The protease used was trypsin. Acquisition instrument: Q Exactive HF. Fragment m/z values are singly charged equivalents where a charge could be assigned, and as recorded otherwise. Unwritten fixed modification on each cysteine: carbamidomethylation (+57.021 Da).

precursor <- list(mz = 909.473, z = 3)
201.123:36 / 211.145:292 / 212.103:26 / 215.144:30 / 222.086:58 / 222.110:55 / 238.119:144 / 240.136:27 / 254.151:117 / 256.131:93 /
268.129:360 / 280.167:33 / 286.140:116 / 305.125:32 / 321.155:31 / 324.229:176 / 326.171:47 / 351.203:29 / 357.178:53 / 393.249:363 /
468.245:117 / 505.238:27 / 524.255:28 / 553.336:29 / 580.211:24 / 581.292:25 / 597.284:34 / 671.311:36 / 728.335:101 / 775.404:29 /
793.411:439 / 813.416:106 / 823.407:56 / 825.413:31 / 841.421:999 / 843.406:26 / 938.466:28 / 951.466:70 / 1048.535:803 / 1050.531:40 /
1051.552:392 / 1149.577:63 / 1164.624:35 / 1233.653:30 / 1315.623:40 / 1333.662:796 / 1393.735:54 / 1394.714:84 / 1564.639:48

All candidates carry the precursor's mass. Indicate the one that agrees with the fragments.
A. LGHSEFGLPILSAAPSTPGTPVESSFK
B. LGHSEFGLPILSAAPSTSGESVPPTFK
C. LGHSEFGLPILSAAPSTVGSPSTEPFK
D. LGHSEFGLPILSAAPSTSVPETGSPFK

A = LGHSEFGLPILSAAPSTPGTPVESSFK.

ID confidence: very high
Assigned peaks: 201.12 = LS internal, 211.15 = LP internal, 238.12 = APS-H2O internal, 240.14 = AAP internal, 256.13 = APS internal, 268.13 = PST-H2O internal, 286.14 = PST internal, 324.23 = LPI internal, 326.17 = PVE internal, 357.18 = APST internal, 468.25 = y4, 524.26 = b5, 553.34 = PILSAA internal, 581.29 = PGTPVE internal, 597.28 = y5, 671.31 = b6, 728.34 = b7, 775.40 = y7-H2O, 793.41 = y7, 823.41 = b8-H2O, 841.42 = b8, 938.47 = b9, 951.47 = y9, 1048.54 = y10, 1051.55 = b10, 1149.58 = y11, 1164.62 = b11, 1233.65 = b12-H2O, 1333.66 = y13, 1393.74 = b14